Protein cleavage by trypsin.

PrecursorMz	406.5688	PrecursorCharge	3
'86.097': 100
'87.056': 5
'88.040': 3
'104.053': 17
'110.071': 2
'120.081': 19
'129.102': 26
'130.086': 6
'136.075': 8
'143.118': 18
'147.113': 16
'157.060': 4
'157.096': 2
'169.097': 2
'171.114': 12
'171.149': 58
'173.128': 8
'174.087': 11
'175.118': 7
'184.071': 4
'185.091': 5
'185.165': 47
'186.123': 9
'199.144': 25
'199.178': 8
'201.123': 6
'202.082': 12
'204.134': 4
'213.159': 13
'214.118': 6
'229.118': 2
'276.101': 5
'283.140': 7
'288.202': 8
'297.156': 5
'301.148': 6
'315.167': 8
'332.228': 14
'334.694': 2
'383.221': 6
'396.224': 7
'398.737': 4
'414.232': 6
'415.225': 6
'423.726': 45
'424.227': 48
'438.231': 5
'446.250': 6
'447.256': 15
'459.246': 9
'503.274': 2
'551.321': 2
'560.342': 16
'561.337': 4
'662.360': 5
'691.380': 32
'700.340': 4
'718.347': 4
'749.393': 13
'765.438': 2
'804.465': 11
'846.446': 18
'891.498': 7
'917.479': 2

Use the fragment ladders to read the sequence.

The precursor at m/z 406.5688, charge 3+, has a neutral mass of 1216.685 Da.

y-ion series, C-terminus onward, starting at 19.018 (water plus a proton):
y1 147.113: +128.095 = K
y3 332.228: +185.115 = a gap (could be G + K, in either order)
y4 447.256: +115.028 = D
y5 560.342: +113.086 = L/I
y6 691.380: +131.038 = M
y7 804.465: +113.085 = L/I
y8 891.498: +87.033 = S
Spacing between the final y ion and MH+: 326.19 = an unread stretch

Stepping through the b ions from the N-terminus, beginning from a proton (1.007):
b2 213.159: +212.152 = a gap (could be L/I + V, in either order)
b4 414.232: +201.073 = a gap (could be N + S, in either order)

b 213.159 plus y 891.498 differs from the neutral mass plus two protons by 114.04 = N

What the steps support is <212.152>NSLMLD<185.115>K; they leave the rest open. Read L as L or I.

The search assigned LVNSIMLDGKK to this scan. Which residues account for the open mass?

LV accounts for the 212.152 gap (calc. 212.152).
GK accounts for the 185.115 gap (calc. 185.116).
The peptide's calculated mass is 1216.685 Da.

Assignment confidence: secure, 99%
Ion assignments: 86.097 is imm(L/I) | 87.056 is imm(N) | 88.040 is imm(D) | 104.053 is imm(M) | 129.102 is y1-H2O+ | 130.086 is y1-NH3+ | 147.113 is y1+ | 185.165 is a2+ | 213.159 is b2+ | 283.140 is internal-VNS-H2O | 297.156 is internal-NSI-H2O | 301.148 is internal-VNS | 315.167 is internal-NSI | 332.228 is y3+ | 396.224 is b4-H2O+ | 414.232 is b4+ | 446.250 is y8++ | 447.256 is y4+ | 503.274 is y9++ | 560.342 is y5+ | 691.380 is y6+ | 804.465 is y7+ | 891.498 is y8+